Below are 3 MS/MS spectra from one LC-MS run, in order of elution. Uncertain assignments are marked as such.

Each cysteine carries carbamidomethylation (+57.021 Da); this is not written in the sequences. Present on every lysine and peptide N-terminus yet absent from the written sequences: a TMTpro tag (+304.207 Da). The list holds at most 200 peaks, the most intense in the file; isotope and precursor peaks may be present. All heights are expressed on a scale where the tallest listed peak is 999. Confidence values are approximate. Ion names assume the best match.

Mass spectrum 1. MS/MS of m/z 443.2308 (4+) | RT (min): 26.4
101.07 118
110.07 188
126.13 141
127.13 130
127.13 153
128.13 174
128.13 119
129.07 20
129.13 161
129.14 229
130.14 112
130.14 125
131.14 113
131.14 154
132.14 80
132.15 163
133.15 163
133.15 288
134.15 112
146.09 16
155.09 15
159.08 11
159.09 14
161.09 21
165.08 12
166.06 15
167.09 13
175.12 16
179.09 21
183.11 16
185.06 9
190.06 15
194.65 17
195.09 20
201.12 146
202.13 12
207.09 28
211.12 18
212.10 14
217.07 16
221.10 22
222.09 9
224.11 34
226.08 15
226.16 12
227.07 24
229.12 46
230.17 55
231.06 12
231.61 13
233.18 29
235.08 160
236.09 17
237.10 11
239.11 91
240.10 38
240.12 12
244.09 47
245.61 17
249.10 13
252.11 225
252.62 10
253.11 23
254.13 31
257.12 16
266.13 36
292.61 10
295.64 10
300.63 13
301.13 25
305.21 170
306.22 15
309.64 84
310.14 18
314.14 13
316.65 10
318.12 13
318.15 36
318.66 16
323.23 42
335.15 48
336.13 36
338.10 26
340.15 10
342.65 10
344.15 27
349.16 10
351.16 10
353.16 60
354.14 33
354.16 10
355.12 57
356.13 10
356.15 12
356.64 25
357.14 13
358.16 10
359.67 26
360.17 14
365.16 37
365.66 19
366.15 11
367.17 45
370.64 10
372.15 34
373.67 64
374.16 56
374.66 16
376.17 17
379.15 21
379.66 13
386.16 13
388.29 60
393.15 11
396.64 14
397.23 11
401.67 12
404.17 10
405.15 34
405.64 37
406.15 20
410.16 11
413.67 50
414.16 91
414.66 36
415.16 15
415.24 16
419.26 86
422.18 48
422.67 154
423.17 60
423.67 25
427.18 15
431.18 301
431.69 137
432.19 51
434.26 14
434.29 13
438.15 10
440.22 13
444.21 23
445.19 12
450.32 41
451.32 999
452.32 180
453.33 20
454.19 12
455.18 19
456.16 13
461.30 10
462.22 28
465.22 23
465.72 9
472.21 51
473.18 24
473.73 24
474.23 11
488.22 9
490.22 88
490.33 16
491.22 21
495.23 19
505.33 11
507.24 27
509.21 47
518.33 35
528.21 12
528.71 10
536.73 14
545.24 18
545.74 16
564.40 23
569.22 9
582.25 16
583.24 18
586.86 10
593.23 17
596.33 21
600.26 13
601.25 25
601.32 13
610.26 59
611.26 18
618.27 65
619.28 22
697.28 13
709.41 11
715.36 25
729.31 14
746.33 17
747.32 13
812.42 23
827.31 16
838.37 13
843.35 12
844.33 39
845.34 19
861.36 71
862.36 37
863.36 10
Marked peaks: no assignments
Proposed peptides: none found

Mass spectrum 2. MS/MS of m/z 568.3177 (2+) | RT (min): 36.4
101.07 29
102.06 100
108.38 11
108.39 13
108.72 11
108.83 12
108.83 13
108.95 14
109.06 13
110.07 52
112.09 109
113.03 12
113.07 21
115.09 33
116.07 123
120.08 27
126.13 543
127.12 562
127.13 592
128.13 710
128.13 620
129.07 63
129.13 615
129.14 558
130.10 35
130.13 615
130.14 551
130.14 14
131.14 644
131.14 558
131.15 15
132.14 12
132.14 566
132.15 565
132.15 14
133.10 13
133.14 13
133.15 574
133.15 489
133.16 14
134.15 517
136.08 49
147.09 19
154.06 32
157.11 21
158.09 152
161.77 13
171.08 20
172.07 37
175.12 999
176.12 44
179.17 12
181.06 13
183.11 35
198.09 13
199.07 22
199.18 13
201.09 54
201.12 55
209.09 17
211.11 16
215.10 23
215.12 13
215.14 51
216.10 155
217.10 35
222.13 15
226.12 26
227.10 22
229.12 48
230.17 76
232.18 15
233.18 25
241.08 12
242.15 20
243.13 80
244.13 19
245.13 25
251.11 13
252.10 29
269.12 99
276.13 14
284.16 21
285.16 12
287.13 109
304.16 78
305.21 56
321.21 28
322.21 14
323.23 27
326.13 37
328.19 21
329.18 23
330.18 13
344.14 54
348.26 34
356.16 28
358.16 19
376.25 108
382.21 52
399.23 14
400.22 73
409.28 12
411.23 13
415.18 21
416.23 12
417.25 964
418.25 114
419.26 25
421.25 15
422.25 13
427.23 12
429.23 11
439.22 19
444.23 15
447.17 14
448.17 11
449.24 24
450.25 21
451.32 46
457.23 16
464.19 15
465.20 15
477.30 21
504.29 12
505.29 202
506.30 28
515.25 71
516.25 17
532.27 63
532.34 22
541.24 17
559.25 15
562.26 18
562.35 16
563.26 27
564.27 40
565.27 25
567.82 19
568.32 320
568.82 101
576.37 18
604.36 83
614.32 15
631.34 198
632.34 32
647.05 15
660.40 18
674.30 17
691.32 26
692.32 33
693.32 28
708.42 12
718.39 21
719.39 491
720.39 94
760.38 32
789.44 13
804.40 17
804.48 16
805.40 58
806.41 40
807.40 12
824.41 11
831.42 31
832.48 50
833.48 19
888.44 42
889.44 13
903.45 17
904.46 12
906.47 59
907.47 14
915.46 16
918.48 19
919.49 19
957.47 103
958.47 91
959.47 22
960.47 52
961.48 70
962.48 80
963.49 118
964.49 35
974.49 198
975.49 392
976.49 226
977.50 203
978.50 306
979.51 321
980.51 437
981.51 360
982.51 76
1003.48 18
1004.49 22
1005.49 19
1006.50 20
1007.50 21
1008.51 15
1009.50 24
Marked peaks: [(175.12, "y(1)"), (417.25, "y(3)"), (128.13, "reporter ion"), (131.14, "reporter ion"), (128.13, "reporter ion"), (129.13, "reporter ion"), (130.13, "reporter ion"), (127.13, "reporter ion"), (133.15, "reporter ion"), (132.14, "reporter ion"), (132.15, "reporter ion"), (127.12, "reporter ion"), (131.14, "reporter ion"), (129.14, "reporter ion"), (130.14, "reporter ion"), (126.13, "reporter ion"), (134.15, "reporter ion"), (719.39, "b(4)"), (133.15, "reporter ion"), (568.32, "parent^2"), (505.29, "b(2)"), (631.34, "y(5)"), (158.09, "y(1)-NH3"), (418.25, "y(3) M+1"), (112.09, "imm(R-NH3)"), (287.13, "y(2)-NH3"), (376.25, "b(1)"), (568.82, "parent^2 M+1"), (102.06, "imm(E)"), (720.39, "b(4) M+1"), (604.36, "b(3)"), (243.13, "int LE"), (304.16, "y(2)"), (400.22, "y(3)-NH3"), (515.25, "y(4)-NH3"), (532.27, "y(4)"), (305.21, "cleaved tag"), (201.12, "int EV-CO"), (344.14, "int EVD"), (215.14, "int LE-CO"), (832.48, "b(5)"), (229.12, "int EV"), (176.12, "y(1) M+1"), (326.13, "int EVD-H2O"), (348.26, "a(1)"), (632.34, "y(5) M+1"), (760.38, "y(6)"), (506.30, "b(2) M+1"), (419.26, "y(3) M+2"), (215.10, "int VD"), (477.30, "a(2)"), (157.11, "y(1)-H2O"), (328.19, "int VDL"), (833.48, "b(5) M+1"), (358.16, "int DLE"), (576.37, "a(3)"), (516.25, "y(4)-NH3 M+1"), (457.23, "int EVDL"), (211.11, "int EV-H2O"), (804.48, "a(5)"), (614.32, "y(5)-NH3"), (131.15, "reporter ion"), (399.23, "y(3)-H2O"), (132.15, "reporter ion"), (130.14, "reporter ion"), (133.16, "reporter ion"), (133.14, "reporter ion"), (132.14, "reporter ion")]
Proposed peptides:
- AEVDLER: 90%

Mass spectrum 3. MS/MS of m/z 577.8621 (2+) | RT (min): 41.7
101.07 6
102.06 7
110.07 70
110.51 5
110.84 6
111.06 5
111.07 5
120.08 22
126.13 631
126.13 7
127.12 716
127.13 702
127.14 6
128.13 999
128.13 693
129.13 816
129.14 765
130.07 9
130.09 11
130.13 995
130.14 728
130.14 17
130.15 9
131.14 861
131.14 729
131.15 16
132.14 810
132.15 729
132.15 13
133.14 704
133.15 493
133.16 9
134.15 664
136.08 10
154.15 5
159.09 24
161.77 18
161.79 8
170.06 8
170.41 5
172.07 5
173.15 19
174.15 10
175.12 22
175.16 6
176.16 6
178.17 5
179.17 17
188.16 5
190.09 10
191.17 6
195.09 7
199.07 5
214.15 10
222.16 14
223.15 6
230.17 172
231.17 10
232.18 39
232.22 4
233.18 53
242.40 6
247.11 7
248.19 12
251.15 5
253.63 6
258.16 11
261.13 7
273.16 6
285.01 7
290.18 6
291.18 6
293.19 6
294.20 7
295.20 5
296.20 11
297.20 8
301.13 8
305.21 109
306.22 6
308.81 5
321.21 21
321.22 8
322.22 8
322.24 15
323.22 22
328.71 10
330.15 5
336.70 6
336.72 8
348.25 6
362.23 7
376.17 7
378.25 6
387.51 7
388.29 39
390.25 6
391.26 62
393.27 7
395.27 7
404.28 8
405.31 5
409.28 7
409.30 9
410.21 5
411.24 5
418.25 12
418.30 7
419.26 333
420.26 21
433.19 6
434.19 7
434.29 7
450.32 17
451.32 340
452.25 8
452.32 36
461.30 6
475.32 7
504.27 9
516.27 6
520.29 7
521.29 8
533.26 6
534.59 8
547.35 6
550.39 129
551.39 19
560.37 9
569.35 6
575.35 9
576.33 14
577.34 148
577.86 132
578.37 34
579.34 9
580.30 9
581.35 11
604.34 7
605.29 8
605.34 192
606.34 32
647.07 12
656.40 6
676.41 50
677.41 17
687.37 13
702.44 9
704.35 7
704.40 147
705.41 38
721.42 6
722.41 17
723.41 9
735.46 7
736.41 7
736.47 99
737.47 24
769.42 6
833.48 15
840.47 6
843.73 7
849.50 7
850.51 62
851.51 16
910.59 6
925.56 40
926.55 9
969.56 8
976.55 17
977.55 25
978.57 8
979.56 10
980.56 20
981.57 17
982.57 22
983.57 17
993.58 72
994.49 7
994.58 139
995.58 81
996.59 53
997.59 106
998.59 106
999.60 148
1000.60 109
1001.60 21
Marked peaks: no assignments
Proposed peptides: unidentified

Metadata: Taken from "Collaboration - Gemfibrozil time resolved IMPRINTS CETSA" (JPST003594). The sample originates from Homo sapiens. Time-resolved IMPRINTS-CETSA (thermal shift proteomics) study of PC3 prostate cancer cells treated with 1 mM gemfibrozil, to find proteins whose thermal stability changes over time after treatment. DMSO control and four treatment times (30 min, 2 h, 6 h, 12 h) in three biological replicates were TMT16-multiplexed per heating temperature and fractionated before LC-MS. Sample details: strain: PC3; fraction: 18. Cleavage enzyme: trypsin. Note that the data were acquired on Q Exactive with HCD fragmentation.